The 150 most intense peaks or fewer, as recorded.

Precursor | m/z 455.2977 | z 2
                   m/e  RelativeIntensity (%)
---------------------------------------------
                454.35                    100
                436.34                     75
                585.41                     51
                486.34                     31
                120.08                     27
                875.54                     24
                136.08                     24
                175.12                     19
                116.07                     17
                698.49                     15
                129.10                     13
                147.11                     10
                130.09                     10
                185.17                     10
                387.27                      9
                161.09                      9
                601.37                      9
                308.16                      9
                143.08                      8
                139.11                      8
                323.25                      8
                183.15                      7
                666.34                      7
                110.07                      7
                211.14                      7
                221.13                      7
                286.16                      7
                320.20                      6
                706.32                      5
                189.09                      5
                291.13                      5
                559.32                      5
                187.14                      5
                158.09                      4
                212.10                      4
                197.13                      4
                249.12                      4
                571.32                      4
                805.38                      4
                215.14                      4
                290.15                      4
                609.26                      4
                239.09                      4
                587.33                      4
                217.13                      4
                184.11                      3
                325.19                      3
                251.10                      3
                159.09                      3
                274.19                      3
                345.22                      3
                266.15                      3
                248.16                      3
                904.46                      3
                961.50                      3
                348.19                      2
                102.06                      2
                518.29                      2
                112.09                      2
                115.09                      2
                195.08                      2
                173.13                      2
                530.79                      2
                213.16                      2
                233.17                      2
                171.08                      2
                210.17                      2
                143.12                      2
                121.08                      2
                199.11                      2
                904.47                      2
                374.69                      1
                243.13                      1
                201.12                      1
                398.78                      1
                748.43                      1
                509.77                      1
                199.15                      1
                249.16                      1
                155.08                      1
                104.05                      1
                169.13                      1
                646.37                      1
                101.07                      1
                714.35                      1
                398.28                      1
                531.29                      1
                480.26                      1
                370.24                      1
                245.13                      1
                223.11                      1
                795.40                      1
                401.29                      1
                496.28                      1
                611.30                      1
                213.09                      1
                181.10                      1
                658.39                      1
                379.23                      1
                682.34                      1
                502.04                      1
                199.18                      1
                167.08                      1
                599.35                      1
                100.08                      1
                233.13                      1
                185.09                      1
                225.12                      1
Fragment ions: y1 +R 175.12, y2 +V 274.19, y3 +L 387.27, y4 +V 486.34, y5 +V 585.41, y6 +L 698.49, y7^2 +P 398.28, b2 +NP 212.10, b3 +L 325.19, y1-17 158.09, y3-17 370.24, b2-17 195.08, b3-17 308.16, a2 184.11, R-17 immonium 112.09
Best match: NPLVVLVR - confident, 99%
PTMs: none
Molecular formula: C42H76N12O10
Matched intensity: 23%
Backbone bonds with an ion: 7 of 7
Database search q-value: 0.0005
Source protein: FHA domain-containing protein (Tb07.15M23.200, Q57Y68)
Position in protein: 155-162
Organism: Trypanosoma brucei

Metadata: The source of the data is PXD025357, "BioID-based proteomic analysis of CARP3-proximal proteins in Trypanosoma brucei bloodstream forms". Sample organism: Trypanosoma brucei. Sample conditions: material: cells; time: bloodstream form. Proteins were subjected to digestion with trypsin. Instrument = Q Exactive. Charge deconvolution was applied to those fragments whose charge was readable.